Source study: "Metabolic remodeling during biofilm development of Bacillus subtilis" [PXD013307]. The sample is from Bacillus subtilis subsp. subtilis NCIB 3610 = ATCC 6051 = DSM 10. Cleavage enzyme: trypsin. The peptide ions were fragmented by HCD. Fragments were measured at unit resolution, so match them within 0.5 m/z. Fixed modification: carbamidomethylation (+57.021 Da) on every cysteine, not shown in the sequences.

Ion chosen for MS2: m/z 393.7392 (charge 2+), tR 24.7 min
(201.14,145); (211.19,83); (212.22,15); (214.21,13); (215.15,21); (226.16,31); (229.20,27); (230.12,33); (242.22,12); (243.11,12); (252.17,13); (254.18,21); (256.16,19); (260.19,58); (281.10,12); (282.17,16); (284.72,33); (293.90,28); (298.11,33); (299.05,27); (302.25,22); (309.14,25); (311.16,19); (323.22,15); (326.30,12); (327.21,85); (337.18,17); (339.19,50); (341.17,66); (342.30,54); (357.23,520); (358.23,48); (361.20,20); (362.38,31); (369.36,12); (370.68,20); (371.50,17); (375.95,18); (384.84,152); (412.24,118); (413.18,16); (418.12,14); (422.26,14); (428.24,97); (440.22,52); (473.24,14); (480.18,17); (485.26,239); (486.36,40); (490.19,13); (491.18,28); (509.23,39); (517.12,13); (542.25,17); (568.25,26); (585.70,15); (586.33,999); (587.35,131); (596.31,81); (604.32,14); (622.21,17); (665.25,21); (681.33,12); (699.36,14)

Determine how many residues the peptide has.
8 residues.

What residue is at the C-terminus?
Residue: lysine (K).

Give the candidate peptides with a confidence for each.
SLTGAPIK
Chance of being right: 99%

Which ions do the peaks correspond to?
b2 = 201.14; y2 = 260.19; b3 = 302.25; y3-H2O = 339.19; b4-H2O = 341.17; y3 = 357.23; y3 iso1 = 358.23; precursor-H2O++ = 384.84; b5-H2O = 412.24; b5-H2O iso1 = 413.18; y4 = 428.24; y5 = 485.26; y5 iso1 = 486.36; b6-H2O = 509.23; y6-H2O = 568.25; y6 = 586.33; y6 iso1 = 587.35

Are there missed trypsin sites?
Zero missed sites.

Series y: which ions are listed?
y2, y3, y4, y5 and y6.

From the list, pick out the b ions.
b2 and b3.

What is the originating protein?
Swarming motility protein SwrC (swrC, O31501), residues 528 to 535.